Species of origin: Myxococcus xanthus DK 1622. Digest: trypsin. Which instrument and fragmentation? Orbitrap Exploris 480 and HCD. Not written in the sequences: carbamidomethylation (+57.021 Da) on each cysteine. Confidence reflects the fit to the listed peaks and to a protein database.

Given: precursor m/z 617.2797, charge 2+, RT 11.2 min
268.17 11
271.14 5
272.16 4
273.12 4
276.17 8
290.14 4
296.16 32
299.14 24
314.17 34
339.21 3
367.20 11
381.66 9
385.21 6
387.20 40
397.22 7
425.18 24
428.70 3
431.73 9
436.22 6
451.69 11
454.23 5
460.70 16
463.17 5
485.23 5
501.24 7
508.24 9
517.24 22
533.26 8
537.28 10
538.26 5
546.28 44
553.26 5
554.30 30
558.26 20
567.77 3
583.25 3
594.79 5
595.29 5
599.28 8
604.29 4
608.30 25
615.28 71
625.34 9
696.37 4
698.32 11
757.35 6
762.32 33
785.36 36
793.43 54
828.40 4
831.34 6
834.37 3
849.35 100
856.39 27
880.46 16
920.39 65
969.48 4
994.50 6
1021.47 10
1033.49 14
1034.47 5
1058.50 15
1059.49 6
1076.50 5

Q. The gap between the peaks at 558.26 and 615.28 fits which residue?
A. Here the gap is 57.02, a match for glycine (G) with its residue mass of 57.02.

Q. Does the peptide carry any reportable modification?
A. Yes. Modification list: oxidation on M6.

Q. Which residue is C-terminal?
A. Arginine, i.e. R.

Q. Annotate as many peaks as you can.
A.
| m/z | ion |
|---|---|
| 272.16 | internal-LAS |
| 273.12 | y2-NH3 |
| 290.14 | y2 |
| 296.16 | b3-H2O |
| 314.17 | b3 |
| 367.20 | b4-H2O |
| 381.66 | y7^2 |
| 385.21 | b4 |
| 387.20 | y3 |
| 425.18 | y8^2 |
| 428.70 | y9-CH4SO^2 |
| 451.69 | y9-H2O^2 |
| 454.23 | b5-H2O |
| 460.70 | y9^2 |
| 501.24 | y4 |
| 508.24 | y10-H2O^2 |
| 517.24 | y10^2 |
| 558.26 | y5 |
| 615.28 | y6 |
| 698.32 | y7-CH4SO |
| 762.32 | y7 |
| 785.36 | y8-CH4SO |
| 831.34 | y8-H2O |
| 849.35 | y8 |
| 856.39 | y9-CH4SO |
| 920.39 | y9 |
| 969.48 | y10-CH4SO |

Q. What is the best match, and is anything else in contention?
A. EALASM[Oxidation]GGNPDR [near certain, 99%]

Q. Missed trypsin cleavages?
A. The peptide contains none.